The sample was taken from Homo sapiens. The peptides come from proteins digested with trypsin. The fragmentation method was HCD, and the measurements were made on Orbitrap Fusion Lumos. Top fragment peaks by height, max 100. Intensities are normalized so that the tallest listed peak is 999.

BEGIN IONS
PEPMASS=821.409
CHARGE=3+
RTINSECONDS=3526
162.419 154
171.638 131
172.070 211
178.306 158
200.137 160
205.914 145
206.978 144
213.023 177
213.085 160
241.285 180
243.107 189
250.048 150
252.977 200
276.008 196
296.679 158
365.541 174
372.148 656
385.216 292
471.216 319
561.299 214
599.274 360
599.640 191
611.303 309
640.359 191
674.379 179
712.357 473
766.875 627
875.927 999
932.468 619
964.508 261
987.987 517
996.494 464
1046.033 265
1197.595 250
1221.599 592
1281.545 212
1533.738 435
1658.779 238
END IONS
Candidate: (+57.02)-GGAEVQIFAPDVPQM(+15.99)HVIDHTK
Assignment confidence: 55%
Could also be: (+57.02)-GGAEVQIFAPDVP(+15.99)QMHVIDHTK, probability 10%; (+57.02)-GGAEVQIFAPDVPQMH(+15.99)VIDHTK, probability 5%
Matched peaks (top candidate): 385.216 [y3 +HTK] | 996.494 [y8] | 1221.599 [y10 +PQ] | 611.303 [y10^2] | 766.875 [y13^2 +PDV] | 875.927 [y15^2 +FA] | 932.468 [y16^2 +I] | 1046.033 [y18^2 +VQ] | 172.070 [b2 +(+57.02)-GG] | 243.107 [b3 +A] | 372.148 [b4 +E] | 471.216 [b5 +V] | 599.274 [b6 +Q] | 712.357 [b7 +I] | 987.987 [y17-17^2] | 213.085 [PD internal]